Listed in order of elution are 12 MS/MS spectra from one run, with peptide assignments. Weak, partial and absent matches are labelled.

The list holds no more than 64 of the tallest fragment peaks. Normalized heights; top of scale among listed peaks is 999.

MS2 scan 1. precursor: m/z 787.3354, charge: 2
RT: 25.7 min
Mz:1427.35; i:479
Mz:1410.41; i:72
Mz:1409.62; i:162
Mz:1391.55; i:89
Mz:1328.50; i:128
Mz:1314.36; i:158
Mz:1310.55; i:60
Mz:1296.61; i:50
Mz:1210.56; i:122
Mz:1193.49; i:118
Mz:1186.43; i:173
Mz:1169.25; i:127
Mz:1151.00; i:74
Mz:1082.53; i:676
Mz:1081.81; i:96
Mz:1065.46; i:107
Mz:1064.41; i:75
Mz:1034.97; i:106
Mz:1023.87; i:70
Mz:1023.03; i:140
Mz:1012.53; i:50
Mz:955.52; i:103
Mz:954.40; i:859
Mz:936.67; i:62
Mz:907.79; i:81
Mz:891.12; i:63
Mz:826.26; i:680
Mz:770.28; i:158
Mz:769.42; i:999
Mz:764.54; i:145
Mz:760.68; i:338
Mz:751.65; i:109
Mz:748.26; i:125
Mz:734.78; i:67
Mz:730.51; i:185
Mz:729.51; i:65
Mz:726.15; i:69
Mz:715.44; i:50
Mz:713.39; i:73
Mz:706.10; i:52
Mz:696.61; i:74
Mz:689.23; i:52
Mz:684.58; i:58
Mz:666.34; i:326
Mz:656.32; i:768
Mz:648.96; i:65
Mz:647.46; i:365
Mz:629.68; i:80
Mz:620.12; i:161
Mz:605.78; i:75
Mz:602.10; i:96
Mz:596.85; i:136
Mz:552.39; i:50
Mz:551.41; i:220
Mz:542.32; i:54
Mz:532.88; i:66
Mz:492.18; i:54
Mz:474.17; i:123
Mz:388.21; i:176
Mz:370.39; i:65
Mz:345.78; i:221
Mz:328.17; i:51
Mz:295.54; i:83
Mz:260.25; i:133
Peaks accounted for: no ion series assigned
Matches: unknown

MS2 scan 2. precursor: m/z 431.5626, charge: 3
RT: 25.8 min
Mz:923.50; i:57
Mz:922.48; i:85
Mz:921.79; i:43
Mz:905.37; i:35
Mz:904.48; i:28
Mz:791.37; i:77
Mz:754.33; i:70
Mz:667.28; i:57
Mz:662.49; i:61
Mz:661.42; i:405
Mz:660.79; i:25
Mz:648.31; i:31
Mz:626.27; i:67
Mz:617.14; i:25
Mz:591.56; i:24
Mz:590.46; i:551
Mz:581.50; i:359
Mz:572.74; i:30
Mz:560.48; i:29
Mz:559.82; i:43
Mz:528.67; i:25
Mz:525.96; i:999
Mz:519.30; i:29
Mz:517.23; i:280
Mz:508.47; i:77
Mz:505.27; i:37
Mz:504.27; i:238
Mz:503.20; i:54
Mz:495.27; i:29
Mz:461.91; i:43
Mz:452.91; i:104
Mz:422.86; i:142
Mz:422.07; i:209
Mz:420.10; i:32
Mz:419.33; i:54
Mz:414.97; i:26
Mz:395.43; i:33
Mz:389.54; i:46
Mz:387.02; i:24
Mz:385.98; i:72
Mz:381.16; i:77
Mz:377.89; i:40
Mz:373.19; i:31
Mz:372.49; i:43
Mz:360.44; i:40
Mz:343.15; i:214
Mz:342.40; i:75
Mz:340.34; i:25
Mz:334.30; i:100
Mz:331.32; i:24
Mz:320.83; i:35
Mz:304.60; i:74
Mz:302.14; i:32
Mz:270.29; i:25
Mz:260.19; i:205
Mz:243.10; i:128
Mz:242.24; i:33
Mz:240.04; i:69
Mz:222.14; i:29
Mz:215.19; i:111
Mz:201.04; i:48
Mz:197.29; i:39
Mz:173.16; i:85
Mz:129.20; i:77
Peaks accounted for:
215.19	a2
243.10	b2
260.19	y2
270.29	b5²⁺
334.30	y5²⁺
343.15	a3
452.91	b8²⁺ or y8-H2O²⁺
461.91	y8²⁺
504.27	y4
505.27	y4 13C
525.96	y9²⁺
581.50	y10-H2O²⁺
590.46	y10²⁺
626.27	b6
667.28	y5
754.33	y6
904.48	b8
922.48	y8
923.50	y8 13C
Matches:
1. LEKPASYDQ[+0.9840]IK 99%

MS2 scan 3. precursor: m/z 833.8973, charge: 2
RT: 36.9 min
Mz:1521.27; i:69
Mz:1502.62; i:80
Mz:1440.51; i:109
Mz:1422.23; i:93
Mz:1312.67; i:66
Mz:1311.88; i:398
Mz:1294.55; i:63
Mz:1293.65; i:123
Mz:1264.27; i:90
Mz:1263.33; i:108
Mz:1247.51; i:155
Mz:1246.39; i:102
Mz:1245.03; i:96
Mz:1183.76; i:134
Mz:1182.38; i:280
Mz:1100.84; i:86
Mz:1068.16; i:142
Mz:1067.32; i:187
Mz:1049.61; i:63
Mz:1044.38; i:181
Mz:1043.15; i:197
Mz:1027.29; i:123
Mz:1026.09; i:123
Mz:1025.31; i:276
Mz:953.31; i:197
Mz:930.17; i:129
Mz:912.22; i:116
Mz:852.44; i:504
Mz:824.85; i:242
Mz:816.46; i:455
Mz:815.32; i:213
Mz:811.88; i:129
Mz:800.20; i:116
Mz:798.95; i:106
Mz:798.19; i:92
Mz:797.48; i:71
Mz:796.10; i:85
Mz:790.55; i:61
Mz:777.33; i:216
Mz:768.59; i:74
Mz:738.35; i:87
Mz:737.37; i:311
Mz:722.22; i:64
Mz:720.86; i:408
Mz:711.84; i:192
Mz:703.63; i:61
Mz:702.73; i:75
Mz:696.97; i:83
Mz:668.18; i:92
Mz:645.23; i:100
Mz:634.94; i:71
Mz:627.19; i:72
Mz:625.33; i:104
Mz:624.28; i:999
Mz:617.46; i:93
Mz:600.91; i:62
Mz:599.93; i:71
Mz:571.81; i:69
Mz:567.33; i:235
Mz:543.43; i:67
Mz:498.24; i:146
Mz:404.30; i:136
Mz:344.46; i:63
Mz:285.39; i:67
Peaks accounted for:
404.30	y4
567.33	y5
624.28	y6
625.33	y6 13C
720.86	y13²⁺
737.37	y7
738.35	y7 13C
777.33	y14²⁺
797.48	b7-H2O
798.19	b7-NH3
815.32	b7
824.85	parent-H2O²⁺
852.44	y8
912.22	b8-H2O
930.17	b8
953.31	y9
1025.31	b9-H2O
1049.61	y10-H2O
1067.32	y10
1068.16	y10 13C
1182.38	y11
1246.39	b11-NH3
1263.33	b11
1264.27	b11 13C
1311.88	y12
1440.51	y13
1502.62	b14-H2O
Matches:
1. LLEQ[+0.9840]DNTDLGYDAAK 95%

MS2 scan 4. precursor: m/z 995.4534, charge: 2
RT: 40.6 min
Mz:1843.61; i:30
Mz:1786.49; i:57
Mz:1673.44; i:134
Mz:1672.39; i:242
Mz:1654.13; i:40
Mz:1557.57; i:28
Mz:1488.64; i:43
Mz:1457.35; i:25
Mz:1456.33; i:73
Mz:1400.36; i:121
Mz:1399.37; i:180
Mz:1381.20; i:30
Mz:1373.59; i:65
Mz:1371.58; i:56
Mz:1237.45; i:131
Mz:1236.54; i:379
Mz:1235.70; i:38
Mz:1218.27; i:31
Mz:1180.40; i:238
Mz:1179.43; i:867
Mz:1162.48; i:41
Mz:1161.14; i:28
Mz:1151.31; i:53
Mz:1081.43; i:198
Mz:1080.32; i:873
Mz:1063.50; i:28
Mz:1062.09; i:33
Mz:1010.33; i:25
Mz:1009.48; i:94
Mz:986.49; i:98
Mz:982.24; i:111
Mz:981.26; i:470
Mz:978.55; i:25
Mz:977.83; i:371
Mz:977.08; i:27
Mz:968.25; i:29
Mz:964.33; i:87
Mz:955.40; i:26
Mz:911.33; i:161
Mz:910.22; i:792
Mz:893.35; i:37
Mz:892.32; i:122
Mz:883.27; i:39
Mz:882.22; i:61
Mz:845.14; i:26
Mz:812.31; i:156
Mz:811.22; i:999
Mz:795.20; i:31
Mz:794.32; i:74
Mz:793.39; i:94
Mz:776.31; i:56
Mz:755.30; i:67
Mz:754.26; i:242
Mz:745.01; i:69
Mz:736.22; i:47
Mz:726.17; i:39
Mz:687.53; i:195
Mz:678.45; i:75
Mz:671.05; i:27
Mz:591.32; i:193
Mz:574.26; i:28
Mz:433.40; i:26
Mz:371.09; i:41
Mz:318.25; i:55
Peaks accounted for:
318.25	y3
371.09	b4-H2O
591.32	y6
687.53	y14²⁺
726.17	a7
745.01	y15²⁺
754.26	y7 or b7
793.39	b8-H2O or y8-H2O
811.22	y8 or b8
882.22	a9
892.32	b9-H2O or y9-H2O
910.22	y9 or b9
964.33	y10-NH3
981.26	y10
982.24	y10 13C
986.49	parent-H2O²⁺
1009.48	b10
1010.33	b10 13C
1080.32	y11 or b11
1162.48	y12-NH3
1179.43	y12
1180.40	y12 13C
1236.54	y13
1237.45	y13 13C
1371.58	a14
1373.59	y14
1399.37	b14
1400.36	b14 13C
1456.33	b15
1457.35	b15 13C
1488.64	y15
1557.57	b16
1672.39	b17
1673.44	b17 13C
1786.49	b18
1843.61	b19
Matches:
1. C[+39.9949]GTSLDHGVVAVGYGTDNGK 70%

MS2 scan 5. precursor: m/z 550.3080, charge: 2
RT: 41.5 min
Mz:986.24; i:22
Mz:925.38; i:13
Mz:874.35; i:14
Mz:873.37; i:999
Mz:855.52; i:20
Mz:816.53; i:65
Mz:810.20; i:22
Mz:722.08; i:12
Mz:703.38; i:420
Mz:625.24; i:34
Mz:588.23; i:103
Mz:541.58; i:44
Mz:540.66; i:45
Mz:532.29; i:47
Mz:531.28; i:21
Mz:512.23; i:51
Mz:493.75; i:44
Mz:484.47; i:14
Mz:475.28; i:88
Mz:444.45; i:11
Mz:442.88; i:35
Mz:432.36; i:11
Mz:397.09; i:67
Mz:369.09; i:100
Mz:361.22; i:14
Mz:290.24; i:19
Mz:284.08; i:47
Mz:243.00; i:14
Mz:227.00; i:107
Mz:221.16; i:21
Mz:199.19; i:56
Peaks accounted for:
199.19	a2
227.00	b2
284.08	b3
369.09	a4
397.09	b4
475.28	y4
493.75	y9²⁺
512.23	b5
588.23	y5
625.24	b6
703.38	y6
810.20	b8
816.53	y7
855.52	y8-H2O
873.37	y8
874.35	y8 13C
925.38	b9
Matches:
1. IIGIDLNAN[+0.9840]R 98%

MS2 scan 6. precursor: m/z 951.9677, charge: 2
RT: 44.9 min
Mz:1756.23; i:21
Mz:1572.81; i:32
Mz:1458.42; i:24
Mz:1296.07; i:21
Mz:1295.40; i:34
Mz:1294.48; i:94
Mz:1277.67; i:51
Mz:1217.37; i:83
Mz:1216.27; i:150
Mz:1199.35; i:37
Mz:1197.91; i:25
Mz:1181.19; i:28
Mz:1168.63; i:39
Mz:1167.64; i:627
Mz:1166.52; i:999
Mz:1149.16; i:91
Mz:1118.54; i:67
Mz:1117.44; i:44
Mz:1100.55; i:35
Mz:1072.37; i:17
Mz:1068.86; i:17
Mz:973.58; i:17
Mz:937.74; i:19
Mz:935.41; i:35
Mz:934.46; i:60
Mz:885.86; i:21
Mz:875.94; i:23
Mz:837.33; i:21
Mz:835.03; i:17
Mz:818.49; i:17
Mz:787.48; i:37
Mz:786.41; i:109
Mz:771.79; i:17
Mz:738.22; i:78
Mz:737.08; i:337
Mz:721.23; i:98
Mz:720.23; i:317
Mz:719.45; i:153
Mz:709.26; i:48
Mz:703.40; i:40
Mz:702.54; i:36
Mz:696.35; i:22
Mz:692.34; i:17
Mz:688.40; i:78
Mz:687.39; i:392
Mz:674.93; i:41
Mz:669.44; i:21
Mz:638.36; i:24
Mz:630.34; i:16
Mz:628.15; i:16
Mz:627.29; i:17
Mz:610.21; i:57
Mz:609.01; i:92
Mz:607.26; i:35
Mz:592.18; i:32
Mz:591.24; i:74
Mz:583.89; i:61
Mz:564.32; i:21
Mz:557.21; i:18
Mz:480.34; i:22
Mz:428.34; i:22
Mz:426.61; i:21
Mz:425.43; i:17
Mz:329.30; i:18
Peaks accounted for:
583.89	y12²⁺
591.24	b5-H2O
609.01	b5
687.39	y7
688.40	y7 13C
709.26	a6
720.23	b6-NH3 or y14-H2O²⁺
737.08	b6
738.22	b6 13C
786.41	y8
787.48	y8 13C
1117.44	b10
1166.52	y12
1167.64	y12 13C
1199.35	b11-NH3
1216.27	b11
1217.37	b11 13C
1277.67	y13-NH3
1294.48	y13
Matches:
1. C[+57.0215]GIN[+0.9840]YQPPSVVPSGDLAK 75%

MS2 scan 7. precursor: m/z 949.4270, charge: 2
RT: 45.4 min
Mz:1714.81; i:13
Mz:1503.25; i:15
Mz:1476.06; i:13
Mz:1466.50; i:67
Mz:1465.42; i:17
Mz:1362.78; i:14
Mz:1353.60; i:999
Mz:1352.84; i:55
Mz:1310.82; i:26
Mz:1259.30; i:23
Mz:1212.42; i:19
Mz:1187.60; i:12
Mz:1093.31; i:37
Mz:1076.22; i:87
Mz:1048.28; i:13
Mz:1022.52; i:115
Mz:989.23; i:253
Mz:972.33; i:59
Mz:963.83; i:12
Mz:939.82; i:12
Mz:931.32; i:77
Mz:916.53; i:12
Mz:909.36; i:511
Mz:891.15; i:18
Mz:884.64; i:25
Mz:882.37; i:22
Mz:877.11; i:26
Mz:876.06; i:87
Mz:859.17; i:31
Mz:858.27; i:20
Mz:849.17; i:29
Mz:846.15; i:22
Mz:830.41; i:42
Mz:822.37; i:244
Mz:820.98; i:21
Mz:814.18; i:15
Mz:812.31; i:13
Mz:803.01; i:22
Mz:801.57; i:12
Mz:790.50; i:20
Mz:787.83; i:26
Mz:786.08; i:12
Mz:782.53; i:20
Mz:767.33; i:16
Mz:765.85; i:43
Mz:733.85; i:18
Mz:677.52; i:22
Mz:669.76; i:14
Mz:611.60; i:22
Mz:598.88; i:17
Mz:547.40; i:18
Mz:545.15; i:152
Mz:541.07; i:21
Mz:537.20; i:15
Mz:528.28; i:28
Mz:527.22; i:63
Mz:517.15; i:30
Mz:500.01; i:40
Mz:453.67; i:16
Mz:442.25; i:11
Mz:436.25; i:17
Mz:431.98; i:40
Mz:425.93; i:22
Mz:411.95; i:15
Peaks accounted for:
431.98	b4
517.15	a5
527.22	b5-H2O
528.28	b5-H2O 13C
545.15	b5
822.37	y7
858.27	b8-H2O
859.17	b8-NH3
876.06	b8
877.11	b8 13C
909.36	y8
972.33	b9-NH3
989.23	b9
1022.52	y9
1076.22	b10 or y10-NH3
1093.31	y10
1353.60	y12
1466.50	y13
Matches:
1. C[+57.0215]GVN[+0.9840]IPYAISPSTDC[+57.0215]SR 85%

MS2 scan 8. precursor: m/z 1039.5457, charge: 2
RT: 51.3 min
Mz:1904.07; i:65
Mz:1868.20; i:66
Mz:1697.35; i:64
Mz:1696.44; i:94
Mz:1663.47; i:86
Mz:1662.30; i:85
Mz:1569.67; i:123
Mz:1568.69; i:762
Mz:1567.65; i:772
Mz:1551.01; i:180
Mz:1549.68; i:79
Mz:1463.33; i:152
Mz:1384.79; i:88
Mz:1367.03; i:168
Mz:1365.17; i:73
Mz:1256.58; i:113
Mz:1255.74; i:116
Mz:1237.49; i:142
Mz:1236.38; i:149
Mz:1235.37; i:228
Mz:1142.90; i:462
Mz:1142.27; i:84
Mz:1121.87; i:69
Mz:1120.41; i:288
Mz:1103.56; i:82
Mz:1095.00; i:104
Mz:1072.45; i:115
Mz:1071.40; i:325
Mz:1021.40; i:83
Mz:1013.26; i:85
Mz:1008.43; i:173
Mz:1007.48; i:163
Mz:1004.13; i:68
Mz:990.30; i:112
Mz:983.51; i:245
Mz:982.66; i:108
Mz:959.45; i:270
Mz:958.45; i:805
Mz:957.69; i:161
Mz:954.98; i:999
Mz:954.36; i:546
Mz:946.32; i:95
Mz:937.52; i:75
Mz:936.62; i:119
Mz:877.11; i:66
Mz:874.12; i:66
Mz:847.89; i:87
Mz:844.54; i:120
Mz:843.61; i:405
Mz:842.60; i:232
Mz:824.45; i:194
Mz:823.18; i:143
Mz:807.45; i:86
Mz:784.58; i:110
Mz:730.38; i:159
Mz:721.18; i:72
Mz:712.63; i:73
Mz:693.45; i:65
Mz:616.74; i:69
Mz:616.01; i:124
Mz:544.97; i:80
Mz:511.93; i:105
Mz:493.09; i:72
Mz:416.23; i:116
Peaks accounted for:
416.23	y4
493.09	b5-H2O
544.97	y5
616.01	y6
730.38	y7
784.58	y15²⁺
823.18	b8
843.61	y8
844.54	y8 13C
954.98	y18²⁺
958.45	y9
959.45	y9 13C
990.30	b10-NH3
1007.48	b10
1071.40	y10
1072.45	y10 13C
1120.41	b11
1142.27	y11
1235.37	b12
1236.38	b12 13C
1255.74	y12
1256.58	y12 13C
1549.68	y15-H2O
1567.65	y15
1568.69	y15 13C
1904.07	b19
Matches:
1. IGPNEPSQLAIDLNAQ[+0.9840]GLAR 80%
2. IGPNEPSQLAIDLN[+0.9840]AQGLAR 20%
The peaks do not settle the modification site.

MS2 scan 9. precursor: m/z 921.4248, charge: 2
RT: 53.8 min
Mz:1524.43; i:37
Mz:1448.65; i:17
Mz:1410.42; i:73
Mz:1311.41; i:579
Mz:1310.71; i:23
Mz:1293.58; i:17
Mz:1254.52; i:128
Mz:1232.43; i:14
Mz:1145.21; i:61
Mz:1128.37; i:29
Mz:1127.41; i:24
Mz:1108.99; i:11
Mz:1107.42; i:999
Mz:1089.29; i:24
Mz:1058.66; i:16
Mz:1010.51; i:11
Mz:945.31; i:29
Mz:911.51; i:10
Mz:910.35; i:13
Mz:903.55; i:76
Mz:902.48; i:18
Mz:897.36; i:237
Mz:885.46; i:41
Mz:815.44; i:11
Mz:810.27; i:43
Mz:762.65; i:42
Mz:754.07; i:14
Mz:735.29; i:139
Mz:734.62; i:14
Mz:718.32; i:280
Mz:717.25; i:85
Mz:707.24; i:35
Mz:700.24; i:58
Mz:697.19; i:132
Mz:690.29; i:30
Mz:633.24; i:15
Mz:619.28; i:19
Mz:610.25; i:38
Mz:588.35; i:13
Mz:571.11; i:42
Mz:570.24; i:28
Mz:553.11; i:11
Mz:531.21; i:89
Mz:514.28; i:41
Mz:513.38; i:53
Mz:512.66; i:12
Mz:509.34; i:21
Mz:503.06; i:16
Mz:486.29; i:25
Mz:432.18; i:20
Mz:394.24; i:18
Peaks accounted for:
432.18	b4
509.34	y4
531.21	b5
570.24	b6-H2O
571.11	b6-NH3
610.25	y5
697.19	y6
707.24	a7
717.25	b7-H2O
718.32	b7-NH3
735.29	b7
810.27	y7
897.36	y8
945.31	b9
1089.29	y10-H2O
1107.42	y10
1127.41	b11-H2O
1128.37	b11-NH3
1254.52	y11
1311.41	y12
1410.42	y13
1448.65	b14
Matches:
1. C[+57.0215]GVN[+0.9840]VGFPISLSTDC[+57.0215]SK 75%

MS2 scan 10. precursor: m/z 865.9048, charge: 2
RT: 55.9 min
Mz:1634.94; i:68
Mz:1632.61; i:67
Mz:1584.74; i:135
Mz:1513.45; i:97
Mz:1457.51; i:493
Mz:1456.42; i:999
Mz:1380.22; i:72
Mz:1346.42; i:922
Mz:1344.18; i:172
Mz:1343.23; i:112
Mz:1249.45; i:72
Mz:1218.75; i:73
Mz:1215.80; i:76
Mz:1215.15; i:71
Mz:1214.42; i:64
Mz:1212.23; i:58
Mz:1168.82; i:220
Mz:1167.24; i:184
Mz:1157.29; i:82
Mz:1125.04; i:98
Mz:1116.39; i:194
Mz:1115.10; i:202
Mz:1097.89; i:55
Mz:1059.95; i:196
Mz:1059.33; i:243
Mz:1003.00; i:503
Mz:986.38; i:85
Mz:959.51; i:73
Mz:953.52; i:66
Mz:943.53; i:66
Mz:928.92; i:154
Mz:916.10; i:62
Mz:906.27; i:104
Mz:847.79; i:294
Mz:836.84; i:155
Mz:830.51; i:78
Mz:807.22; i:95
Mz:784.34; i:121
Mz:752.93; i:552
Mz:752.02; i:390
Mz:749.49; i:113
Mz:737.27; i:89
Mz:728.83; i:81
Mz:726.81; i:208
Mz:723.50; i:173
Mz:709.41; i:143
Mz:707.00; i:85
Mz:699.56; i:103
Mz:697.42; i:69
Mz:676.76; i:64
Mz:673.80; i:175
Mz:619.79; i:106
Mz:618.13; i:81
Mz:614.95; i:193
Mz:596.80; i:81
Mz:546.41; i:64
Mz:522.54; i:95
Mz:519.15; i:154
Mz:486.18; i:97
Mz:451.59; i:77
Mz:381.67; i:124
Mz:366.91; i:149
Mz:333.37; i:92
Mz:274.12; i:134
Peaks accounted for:
596.80	b5-NH3
614.95	y6
916.10	y9
928.92	b8
1003.00	y10
1115.10	b10
1116.39	y11
1214.42	b11
1343.23	b12
1456.42	b13
1457.51	b13 13C
Matches:
1. DLQQEISDGEVEIPSA picked at isotope +1 85%

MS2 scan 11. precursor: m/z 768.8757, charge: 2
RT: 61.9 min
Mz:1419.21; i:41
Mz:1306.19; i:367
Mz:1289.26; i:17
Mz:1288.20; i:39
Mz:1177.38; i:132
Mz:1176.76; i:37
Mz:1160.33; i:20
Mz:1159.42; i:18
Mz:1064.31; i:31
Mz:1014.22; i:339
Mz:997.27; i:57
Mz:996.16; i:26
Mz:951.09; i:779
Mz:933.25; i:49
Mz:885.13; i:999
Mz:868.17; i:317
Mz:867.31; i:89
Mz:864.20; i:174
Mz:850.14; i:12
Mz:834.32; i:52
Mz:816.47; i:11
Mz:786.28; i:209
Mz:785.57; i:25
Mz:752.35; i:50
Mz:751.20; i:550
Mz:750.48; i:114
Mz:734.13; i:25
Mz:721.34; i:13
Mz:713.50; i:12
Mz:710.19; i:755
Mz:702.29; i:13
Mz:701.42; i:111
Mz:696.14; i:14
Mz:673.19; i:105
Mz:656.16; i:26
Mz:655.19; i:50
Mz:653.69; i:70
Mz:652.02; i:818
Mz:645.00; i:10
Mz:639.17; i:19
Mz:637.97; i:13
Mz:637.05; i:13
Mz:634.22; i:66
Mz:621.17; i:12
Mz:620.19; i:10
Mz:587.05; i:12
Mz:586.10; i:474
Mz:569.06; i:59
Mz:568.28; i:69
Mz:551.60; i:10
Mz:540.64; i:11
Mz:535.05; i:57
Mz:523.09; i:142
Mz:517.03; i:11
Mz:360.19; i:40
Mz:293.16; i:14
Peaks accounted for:
360.19	y3
523.09	y4
568.28	b5-H2O
586.10	b5
587.05	b5 13C
634.22	y5-H2O
652.02	y5
655.19	b6-H2O
673.19	b6
751.20	y6
752.35	y6 13C
786.28	b7
864.20	y7
867.31	b8-H2O
868.17	b8-NH3
885.13	b8
933.25	y8-H2O
951.09	y8
996.16	b9-H2O
997.27	b9-NH3
1014.22	b9
1064.31	y9
1177.38	b10
1288.20	b11-H2O
1306.19	b11
1419.21	b12
Matches:
1. EDNNLSLVEYELV 99%

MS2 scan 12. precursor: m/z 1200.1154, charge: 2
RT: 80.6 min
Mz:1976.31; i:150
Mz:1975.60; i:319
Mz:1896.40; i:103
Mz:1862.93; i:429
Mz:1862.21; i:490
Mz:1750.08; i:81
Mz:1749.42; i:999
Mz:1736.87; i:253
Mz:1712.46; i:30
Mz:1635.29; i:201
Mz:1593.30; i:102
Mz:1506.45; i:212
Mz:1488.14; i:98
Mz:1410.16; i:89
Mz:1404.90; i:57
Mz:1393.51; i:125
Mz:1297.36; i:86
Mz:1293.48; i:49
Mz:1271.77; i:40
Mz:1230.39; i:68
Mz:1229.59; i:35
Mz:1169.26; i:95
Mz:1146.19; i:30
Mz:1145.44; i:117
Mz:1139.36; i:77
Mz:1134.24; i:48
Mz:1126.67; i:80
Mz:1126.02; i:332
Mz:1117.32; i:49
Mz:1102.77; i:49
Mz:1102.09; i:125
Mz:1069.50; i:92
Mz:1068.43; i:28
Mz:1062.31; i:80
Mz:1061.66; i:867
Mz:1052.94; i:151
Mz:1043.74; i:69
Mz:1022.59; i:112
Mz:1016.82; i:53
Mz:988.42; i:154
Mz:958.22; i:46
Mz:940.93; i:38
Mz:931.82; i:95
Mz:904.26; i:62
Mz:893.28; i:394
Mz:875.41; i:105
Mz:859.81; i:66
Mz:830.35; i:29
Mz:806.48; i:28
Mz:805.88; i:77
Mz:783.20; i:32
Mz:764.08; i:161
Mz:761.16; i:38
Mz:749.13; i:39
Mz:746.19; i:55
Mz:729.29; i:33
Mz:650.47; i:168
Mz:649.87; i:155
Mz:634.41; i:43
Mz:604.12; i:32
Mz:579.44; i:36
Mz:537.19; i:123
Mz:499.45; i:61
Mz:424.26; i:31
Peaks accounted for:
537.19	y4
649.87	y5
746.19	b6-H2O
749.13	y6
764.08	b6
893.28	y8
988.42	y9-H2O
1169.26	y10
1230.39	b11
1297.36	y11
1393.51	b12
1506.45	b13
1736.87	y16
1749.42	b16
1862.93	b17
1975.60	b18
Matches:
1. ELLFC[+57.0215]TPGALQYLSGVILFEE 99%

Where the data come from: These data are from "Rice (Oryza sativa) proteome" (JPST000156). Species sampled: Oryza sativa. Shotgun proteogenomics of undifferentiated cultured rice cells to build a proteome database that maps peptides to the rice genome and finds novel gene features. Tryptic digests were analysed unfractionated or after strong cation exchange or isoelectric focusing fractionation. Proteins were digested with trypsin. Fragmentation by CID; spectra measured on LTQ Orbitrap. Fragment masses are of low resolution, good to about 0.5 m/z.